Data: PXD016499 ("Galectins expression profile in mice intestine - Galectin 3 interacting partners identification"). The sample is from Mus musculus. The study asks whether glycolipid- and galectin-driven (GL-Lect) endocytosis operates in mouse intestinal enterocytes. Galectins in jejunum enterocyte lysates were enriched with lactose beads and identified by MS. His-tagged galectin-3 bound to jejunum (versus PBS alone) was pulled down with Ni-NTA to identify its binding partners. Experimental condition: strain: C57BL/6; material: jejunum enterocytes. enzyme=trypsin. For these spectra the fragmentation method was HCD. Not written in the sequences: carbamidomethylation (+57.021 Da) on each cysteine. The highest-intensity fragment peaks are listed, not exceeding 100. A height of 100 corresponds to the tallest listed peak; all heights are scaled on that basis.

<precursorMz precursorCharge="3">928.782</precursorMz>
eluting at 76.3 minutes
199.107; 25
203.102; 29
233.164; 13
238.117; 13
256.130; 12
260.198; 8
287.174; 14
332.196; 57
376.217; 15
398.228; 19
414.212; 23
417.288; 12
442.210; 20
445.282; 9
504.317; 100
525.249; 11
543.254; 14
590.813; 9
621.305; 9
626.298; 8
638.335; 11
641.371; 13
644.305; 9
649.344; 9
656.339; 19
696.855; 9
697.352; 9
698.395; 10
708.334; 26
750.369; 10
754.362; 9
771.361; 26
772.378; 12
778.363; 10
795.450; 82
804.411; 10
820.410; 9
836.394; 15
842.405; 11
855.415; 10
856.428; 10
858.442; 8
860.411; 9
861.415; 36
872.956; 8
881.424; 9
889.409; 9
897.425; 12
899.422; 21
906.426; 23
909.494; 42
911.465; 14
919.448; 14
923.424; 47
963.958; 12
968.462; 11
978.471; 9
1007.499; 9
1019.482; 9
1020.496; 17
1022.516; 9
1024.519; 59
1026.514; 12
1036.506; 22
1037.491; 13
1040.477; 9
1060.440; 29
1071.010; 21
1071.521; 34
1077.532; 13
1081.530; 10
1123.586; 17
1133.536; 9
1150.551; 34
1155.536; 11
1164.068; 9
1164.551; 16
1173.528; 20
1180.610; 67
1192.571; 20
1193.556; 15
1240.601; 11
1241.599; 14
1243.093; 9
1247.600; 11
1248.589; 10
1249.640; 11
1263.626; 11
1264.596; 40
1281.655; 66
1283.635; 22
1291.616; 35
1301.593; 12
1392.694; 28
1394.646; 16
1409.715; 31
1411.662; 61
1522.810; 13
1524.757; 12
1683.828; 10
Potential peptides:
1) TTPTGWTLDQ[+0.9840]CIQTGVDNPGHPFIK (90%)
Modified residues: deamidation on Q10
Elemental formula: C123H186N32O40S
Calculated mass: 2783.3225 Da
Matched intensity: 48%
Cleavages seen: 19 of 24
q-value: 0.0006
Source protein: Creatine kinase U-type, mitochondrial (Ckmt1, P30275)
Residues: 80-104
Protein's organism: Mus musculus
Observed mass: 2783.324 Da
Residues whose order the peaks leave open: D9-C11, P22-F23, I24-K25
What each peak is: 260.198 -> y(2), 504.317 -> y(4), 641.371 -> y(5), 698.395 -> y(6), 795.450 -> y(7), 398.228 -> y(7)^2, 909.494 -> y(8), 1024.519 -> y(9), 1123.586 -> y(10), 1180.610 -> y(11), 590.813 -> y(11)^2, 1281.655 -> y(12), 1409.715 -> y(13), 1522.810 -> y(14), 963.958 -> y(17)^2, 1020.496 -> y(18)^2, 1071.010 -> y(19)^2, 1164.068 -> y(20)^2, 1192.571 -> y(21)^2, 1243.093 -> y(22)^2, 1291.616 -> y(23)^2, 861.415 -> y(23)^3, 203.102 -> b(2), 644.305 -> b(6), 858.442 -> b(8), 1007.499 -> y(9)-NH3, 1392.694 -> y(13)-NH3, 696.855 -> y(13)-NH3^2, 897.425 -> y(16)-H2O^2, 1155.536 -> y(20)-NH3^2, 626.298 -> b(6)-H2O, 199.107 -> internal-TP, 238.117 -> internal-PTG-H2O, 256.130 -> internal-PTG, 442.210 -> internal-PTGW, 543.254 -> internal-PTGWT, 649.344 -> internal-PGHPFI, 656.339 -> internal-PTGWTL, 697.352 -> y(13)-NH3^2 isotope